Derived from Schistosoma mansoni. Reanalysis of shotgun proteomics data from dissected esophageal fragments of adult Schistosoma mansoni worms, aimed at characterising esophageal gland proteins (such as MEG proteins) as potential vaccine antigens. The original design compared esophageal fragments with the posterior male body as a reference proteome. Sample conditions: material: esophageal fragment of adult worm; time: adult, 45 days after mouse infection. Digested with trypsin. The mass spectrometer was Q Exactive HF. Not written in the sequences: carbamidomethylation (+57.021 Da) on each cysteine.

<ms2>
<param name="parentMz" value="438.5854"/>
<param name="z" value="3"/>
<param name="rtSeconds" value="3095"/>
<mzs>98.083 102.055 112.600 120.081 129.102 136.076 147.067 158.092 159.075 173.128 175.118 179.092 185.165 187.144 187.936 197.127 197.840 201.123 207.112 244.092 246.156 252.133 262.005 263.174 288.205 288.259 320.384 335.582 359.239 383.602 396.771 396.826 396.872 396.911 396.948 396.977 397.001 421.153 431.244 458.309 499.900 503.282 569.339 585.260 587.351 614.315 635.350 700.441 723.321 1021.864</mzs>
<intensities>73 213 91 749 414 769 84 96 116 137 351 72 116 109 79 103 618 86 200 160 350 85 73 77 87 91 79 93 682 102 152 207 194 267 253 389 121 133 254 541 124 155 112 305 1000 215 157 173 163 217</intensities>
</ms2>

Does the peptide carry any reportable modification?
No reportable modification.

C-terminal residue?
The residue is arginine (R).

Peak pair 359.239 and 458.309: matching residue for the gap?
For a gap of 99.070, the match is valine (V), with residue mass 99.068.

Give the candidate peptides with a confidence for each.
KNEELLEVLAR (0.99)

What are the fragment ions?
mz,ion
587.351,y5
359.239,y3
458.309,y4
175.118,y1
246.156,y2
614.315,b5
102.055,immonium E
700.441,y6
569.339,y5-H2O
158.092,y1-NH3

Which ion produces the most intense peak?
The identity of the m/z 587.351 peak is y5: the last 5 residues (EVLAR), charge 1+.

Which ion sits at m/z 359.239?
The peak at m/z 359.239 comes from y3, that is, the last 3 residues (LAR), charge 1+.

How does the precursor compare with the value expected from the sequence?
With a calculated m/z of 438.5856, the error comes to -0.5 ppm.

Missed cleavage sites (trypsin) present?
It contains 1, located after K1.